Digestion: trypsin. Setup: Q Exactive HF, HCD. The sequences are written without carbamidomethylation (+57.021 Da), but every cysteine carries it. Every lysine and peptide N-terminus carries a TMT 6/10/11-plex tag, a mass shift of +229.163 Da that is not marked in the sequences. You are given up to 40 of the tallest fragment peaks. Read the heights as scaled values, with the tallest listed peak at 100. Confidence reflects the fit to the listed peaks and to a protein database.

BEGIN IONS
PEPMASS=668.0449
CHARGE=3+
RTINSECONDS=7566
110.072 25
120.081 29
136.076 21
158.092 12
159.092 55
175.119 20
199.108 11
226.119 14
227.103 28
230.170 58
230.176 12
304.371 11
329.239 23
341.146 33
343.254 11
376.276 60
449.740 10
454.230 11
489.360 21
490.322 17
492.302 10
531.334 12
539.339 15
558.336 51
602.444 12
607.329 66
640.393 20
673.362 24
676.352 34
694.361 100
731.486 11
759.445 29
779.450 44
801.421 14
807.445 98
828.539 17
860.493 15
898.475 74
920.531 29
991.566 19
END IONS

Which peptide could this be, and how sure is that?
VYDSLLALPQDLQAAR - 0.99

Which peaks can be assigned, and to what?
- b4, 694.361
- b5, 807.445
- y8, 898.475
- b3, 607.329
- intact tag, 230.170
- y5, 558.336
- a5, 779.450
- b4-H2O, 676.352
- internal PQD, 341.146
- b6, 920.531
- y6, 673.362
- b1, 329.239
- imm(Y), 136.076
- y1, 175.119
- b7, 991.566
- y7, 801.421
- internal PQ, 226.119
- y1-NH3, 158.092
- internal LPQD, 454.230
- b2, 492.302
- y8(2+), 449.740

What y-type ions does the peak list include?
y1, y5, y6, y7 and y8.

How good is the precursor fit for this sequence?
Calc. m/z 668.0439, error +1.5 ppm.

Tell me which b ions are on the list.
b1, b2, b3, b4, b5, b6 and b7.